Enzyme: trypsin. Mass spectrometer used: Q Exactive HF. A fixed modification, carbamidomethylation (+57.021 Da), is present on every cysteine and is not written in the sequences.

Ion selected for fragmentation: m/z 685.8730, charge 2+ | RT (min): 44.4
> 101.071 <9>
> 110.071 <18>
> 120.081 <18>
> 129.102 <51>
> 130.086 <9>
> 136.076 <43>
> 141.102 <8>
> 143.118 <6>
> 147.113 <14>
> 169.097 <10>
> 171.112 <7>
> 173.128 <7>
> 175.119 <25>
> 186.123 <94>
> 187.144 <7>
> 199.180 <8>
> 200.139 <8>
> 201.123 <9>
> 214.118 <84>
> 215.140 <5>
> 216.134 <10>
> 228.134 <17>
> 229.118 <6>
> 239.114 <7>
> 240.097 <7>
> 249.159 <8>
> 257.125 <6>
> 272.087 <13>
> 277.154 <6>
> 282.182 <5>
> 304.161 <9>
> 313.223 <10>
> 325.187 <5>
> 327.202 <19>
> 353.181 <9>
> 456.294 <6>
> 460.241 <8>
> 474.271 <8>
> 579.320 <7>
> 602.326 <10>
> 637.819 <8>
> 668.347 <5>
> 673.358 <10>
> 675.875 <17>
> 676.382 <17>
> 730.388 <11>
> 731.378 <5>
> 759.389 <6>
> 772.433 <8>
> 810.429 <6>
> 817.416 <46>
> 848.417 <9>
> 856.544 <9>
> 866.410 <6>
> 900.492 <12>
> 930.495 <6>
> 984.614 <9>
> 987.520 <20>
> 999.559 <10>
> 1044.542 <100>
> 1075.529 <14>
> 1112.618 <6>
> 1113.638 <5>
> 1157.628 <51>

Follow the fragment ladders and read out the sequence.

In neutral form, the 2+ precursor at m/z 685.8730 has a mass of 1369.731 Da.

The y series goes from the C-terminus, and its starting value is water plus a proton (19.018):
y1 175.119: +156.101 = R
y2 304.161: +129.042 = E
y4 474.271: +170.110 = a gap that may be A + V, or G + L/I (this step gives no order)
y5 602.326: +128.055 = Q
y6 730.388: +128.062 = Q
y7 817.416: +87.028 = S
y8 930.495: +113.079 = L/I
y9 987.520: +57.025 = G
y10 1044.542: +57.022 = G
y11 1157.628: +113.086 = L/I
From the last y ion up to MH+: 213.11 = a gap that may be G + R, or N + V (this step gives no order)

b ladder as read from the N-terminus, with a proton (1.007) as the base:
b2 214.118: +213.111 = a gap that may be G + R, or N + V (this step gives no order)
b3 327.202: +113.084 = L/I

Result: [213.111]LGGLSQQ[170.110]ER, incomplete where a mass is shown. I and L are not distinguished.

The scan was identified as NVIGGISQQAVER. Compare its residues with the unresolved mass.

Gap 213.111 -> NV (213.111)
Gap 170.110 -> AV (170.106)
Whole peptide: calculated 1369.731 Da, measured 1369.731.

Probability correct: 99%
Interpreted peaks:
101.071: Imm-Q
143.118: internal IG-CO
171.112: internal IG
173.128: internal IS-CO
175.119: y1
186.123: a2
201.123: internal IS
214.118: b2
228.134: internal IGG
229.118: internal VE
304.161: y2
327.202: b3
474.271: y4
579.320: y11++
602.326: y5
730.388: y6
817.416: y7
930.495: y8
987.520: y9
1044.542: y10
1157.628: y11
Probable second peptide in the scan: QQIVQVEQQLR (2+), giving b2 257.125, y5 673.358, y6 772.433, y7 900.492, y8 999.559